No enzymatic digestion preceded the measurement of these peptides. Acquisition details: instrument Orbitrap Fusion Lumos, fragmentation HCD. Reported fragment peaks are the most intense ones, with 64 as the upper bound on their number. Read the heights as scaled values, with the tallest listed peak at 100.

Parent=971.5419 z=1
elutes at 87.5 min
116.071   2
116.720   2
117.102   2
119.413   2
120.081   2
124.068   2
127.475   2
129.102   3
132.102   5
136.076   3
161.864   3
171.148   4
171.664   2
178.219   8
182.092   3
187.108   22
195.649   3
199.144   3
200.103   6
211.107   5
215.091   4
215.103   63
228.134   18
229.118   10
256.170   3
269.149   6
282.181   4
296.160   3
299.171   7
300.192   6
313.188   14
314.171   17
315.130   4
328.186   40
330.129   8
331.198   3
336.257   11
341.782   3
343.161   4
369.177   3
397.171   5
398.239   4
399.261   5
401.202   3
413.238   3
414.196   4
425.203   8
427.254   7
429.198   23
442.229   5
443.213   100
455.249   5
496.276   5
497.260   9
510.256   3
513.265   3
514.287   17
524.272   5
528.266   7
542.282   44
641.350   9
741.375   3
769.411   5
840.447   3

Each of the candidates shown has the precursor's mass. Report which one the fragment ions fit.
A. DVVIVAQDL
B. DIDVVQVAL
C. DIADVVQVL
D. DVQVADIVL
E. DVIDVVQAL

E

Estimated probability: 99%
Peak identities: y1 132.102, y3 331.198, b2 215.103, b3 328.186, b4 443.213, b5 542.282, b6 641.350, b7 769.411, b8 840.447, y3-H2O 313.188, y4-NH3 413.238, b4-H2O 425.203, b5-H2O 524.272, a2 187.108, a3 300.192, a5 514.287, int. VV-CO 171.148, int. VV 199.144, int. QA 200.103, int. VQ 228.134, int. ID 229.118, int. VQA 299.171, int. DVV 314.171, int. VVQA 398.239, int. VIDV 427.254, int. DVVQ 442.229